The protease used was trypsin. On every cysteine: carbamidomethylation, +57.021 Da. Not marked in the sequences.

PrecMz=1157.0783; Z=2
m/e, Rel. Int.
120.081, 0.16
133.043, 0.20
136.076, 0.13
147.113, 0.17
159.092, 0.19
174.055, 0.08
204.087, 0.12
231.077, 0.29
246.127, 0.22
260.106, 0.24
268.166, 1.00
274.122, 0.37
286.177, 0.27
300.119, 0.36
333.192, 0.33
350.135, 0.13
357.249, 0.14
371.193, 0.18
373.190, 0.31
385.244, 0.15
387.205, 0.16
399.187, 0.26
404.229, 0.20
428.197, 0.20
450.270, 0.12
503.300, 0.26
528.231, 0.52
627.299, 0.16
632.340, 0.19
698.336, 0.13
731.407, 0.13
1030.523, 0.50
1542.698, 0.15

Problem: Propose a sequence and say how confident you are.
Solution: ATLVCLISDFYPSDVEVAWK
Confidence: 0.99

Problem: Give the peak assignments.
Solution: b3-H2O+ at 268.166, internal-PSDVE at 528.231, y9+ at 1030.523, internal-CL at 274.122, internal-PSD at 300.119, y2+ at 333.192, internal-LVC at 373.190, b3+ at 286.177, internal-PSDV at 399.187, y4+ at 503.300, internal-VC at 260.106, internal-CL-CO at 246.127, y3+ at 404.229, immonium C(cam) at 133.043, immonium W at 159.092, y5+ at 632.340, y1+ at 147.113, internal-PSDVEV at 627.299, y3-NH3+ at 387.205, immonium F at 120.081, b4+ at 385.244, y13+ at 1542.698, a4+ at 357.249, immonium Y at 136.076, y6+ at 731.407, internal-SDF at 350.135

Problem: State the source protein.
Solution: Ig lambda-2 chain C region (P20767), residues 23 to 42 (other genes whose proteins hold it: 1).

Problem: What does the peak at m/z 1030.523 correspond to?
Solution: What appears at m/z 1030.523 is y9+, namely the last 9 residues (PSDVEVAWK), charge 1+.